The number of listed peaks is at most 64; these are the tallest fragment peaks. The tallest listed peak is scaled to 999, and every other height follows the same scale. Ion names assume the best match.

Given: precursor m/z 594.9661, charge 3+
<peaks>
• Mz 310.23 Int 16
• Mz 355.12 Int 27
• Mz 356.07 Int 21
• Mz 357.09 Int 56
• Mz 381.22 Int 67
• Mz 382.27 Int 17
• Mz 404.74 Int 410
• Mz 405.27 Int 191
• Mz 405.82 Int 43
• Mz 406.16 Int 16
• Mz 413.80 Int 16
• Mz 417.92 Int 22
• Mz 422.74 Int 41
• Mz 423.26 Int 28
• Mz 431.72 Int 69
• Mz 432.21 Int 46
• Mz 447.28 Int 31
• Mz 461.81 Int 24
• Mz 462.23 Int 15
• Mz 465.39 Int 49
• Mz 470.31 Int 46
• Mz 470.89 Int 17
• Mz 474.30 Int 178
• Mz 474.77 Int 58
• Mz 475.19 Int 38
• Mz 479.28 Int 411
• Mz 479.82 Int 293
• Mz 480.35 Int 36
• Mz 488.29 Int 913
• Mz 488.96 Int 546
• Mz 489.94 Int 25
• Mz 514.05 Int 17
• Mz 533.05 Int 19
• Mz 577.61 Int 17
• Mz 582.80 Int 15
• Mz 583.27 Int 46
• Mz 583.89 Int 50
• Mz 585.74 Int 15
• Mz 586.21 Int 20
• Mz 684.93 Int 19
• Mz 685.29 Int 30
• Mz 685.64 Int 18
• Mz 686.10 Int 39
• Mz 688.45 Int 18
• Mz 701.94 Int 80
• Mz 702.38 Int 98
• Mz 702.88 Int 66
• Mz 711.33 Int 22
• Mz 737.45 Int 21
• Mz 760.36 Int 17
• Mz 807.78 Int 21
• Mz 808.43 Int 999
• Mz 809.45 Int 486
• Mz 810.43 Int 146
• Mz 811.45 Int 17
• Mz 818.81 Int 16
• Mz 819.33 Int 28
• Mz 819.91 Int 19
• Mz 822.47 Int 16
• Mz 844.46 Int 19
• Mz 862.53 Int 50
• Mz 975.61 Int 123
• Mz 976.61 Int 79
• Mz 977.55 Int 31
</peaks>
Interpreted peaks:
  381.22 b3
  382.27 b3 isotope
  404.74 y6 2+
  447.28 y3
  479.28 b9-H2O 2+
  488.29 b9 2+
  701.94 y12 2+
  711.33 y5
  737.45 b13 2+
  808.43 y6
  809.45 y6 isotope
  862.53 b8
  975.61 b9
  976.61 b9 isotope
Best candidate: KHDPPLSSIPC[+47.9847]LHYK - very likely
Modified residues: trioxidation on C11
Error: -0.3 ppm
Matched intensity: 58%
Species: Homo sapiens
Measured neutral mass: 1781.876 Da

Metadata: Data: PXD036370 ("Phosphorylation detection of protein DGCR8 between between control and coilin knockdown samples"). Sample organism: Homo sapiens. Sample details: material: DGCR8 protein gel band; genotype: coilin knockdown; extract: in-gel tryptic digest. The enzyme used for digestion was trypsin. Setup: Orbitrap Fusion, CID. Fragment masses are of low resolution, good to about 0.5 m/z.